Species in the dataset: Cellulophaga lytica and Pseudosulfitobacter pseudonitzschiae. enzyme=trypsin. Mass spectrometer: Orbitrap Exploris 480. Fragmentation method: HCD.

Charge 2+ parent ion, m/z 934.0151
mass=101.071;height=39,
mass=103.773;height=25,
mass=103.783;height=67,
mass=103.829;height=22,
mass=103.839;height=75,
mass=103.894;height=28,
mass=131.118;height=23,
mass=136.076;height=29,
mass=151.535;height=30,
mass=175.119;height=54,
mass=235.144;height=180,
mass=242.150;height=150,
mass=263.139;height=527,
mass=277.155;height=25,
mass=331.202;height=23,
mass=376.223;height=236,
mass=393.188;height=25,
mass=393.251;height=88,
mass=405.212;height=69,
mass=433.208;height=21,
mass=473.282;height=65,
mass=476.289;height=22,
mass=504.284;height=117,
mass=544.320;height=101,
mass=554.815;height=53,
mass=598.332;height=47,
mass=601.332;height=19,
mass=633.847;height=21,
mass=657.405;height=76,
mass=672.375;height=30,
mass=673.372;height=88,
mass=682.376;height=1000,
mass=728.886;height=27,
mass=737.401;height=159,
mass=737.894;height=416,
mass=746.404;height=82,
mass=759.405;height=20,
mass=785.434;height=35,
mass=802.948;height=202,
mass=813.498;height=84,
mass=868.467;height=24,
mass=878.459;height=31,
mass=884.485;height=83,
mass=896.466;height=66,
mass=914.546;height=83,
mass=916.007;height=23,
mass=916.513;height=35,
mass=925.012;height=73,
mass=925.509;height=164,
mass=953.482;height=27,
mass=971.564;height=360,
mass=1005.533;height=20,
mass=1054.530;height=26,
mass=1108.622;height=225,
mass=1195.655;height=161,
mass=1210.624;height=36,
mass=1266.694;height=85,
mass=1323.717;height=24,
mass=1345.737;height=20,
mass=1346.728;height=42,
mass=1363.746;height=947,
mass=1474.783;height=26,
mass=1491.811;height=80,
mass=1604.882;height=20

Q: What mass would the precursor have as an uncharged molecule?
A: 1866.016 Da, which is the difference m/z − 1.00728 multiplied by 2.

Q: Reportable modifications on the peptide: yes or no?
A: No, there is none to report.

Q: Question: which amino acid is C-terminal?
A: That is arginine (R).

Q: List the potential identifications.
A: VYIQPASHGTGVIAGGALR
ID confidence: 99%

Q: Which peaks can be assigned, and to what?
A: y1 (175.119), y5 (473.282), y6 (544.320), y7 (657.405), y9 (813.498), y10 (914.546), y11 (971.564), y12 (1108.622), y12²⁺ (554.815), y13 (1195.655), y13²⁺ (598.332), y14 (1266.694), y14²⁺ (633.847), y15 (1363.746), y15²⁺ (682.376), y16 (1491.811), y16²⁺ (746.404), y17 (1604.882), y17²⁺ (802.948), y18²⁺ (884.485), b2 (263.139), b3 (376.223), b4 (504.284), b5 (601.332), b6 (672.375), b7 (759.405), b8 (896.466), b9 (953.482), b10 (1054.530), b12 (1210.624), b13 (1323.717), y15-H2O (1345.737), y15-NH3 (1346.728), y15-H2O²⁺ (673.372), y16-NH3 (1474.783), y16-H2O²⁺ (737.401), y16-NH3²⁺ (737.894), b8-H2O (878.459), a2 (235.144), a4 (476.289), a8 (868.467), p-H2O²⁺ (925.012), p-NH3²⁺ (925.509), IQ internal (242.150), YI internal (277.155), PASH internal (393.188), YIQ internal (405.212), Q immonium (101.071), Y immonium (136.076)

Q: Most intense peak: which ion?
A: The peak at m/z 682.376 is y15²⁺: the last 15 residues (PASHGTGVIAGGALR), charge 2+.

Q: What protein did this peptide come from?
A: Small ribosomal subunit protein uS5 (rpsE, F0RF09, Cellulophaga lytica), residues 101 to 119.